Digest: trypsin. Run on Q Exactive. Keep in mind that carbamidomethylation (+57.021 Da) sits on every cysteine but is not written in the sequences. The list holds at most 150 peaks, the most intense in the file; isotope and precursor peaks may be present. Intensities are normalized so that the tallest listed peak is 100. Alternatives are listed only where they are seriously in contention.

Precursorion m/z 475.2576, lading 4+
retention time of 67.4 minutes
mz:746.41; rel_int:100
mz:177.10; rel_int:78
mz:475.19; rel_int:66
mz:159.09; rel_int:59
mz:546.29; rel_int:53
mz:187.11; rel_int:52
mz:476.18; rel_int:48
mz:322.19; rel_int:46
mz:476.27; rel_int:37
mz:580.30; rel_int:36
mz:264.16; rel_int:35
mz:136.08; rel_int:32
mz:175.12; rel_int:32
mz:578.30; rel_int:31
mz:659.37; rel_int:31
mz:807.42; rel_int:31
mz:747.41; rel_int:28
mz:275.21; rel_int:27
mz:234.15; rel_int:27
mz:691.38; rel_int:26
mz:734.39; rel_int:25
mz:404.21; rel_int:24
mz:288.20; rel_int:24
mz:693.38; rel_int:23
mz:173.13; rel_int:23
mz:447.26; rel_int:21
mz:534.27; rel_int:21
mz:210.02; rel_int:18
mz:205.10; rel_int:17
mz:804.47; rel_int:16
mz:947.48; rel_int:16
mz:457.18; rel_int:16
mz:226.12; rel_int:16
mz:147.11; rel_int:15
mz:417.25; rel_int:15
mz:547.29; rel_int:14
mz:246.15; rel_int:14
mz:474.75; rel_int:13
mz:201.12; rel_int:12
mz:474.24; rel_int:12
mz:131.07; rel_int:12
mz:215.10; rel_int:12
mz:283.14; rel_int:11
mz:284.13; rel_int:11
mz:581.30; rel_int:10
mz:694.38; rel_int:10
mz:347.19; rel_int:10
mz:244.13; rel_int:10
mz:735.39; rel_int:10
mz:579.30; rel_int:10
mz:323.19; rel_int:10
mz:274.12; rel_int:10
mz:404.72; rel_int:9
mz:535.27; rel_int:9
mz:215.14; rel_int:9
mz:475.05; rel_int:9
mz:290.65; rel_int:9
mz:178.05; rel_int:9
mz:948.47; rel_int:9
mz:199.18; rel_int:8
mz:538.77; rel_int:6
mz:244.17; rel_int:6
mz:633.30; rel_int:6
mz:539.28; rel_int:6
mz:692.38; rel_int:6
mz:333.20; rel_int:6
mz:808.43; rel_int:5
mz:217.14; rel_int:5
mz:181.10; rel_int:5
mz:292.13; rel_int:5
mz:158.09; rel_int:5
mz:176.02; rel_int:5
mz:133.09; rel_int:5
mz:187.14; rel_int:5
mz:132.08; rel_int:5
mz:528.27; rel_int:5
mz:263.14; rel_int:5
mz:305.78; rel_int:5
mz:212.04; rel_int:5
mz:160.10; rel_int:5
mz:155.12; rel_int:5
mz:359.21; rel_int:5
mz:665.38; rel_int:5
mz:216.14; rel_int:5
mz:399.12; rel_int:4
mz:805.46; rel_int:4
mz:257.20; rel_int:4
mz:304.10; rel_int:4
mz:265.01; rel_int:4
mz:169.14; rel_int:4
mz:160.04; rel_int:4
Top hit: HRGASAINWTLIMGDKK, 99%
Mods: none
Theoretical neutral mass: 1896.9992 Da
Mass error: +1.1 ppm
Intensity explained: 29%
Cleavages seen: 9 of 16
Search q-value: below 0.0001
Stretches of unproven order: H1-A6, W9-T10, G14-D15
Marked peaks:
y1 147.11
y2 275.21
y4 447.26
y5 578.30
y6 691.38
y7 804.47
b6 580.30
b6++ 290.65
b7 693.38
b7++ 347.19
b8 807.42
b8++ 404.21
y2-H2O 257.20
y3-NH3++ 187.11
b10-H2O++ 538.77
a7 665.38
int MGD 304.10
immonium W 159.09
immonium W iso1 160.10
b8++ iso1 404.72
b10-H2O++ iso1 539.28
y5 iso1 579.30
b6 iso1 581.30
y6 iso1 692.38
b7 iso1 694.38
b8 iso1 808.43
Probable co-eluting peptide: GFSLEELR (2+, m/z 475.75): y1 175.12, b2 205.10, y2 288.20, b3 292.13, y3 417.25, y4 546.29, y5 659.37, y6 746.41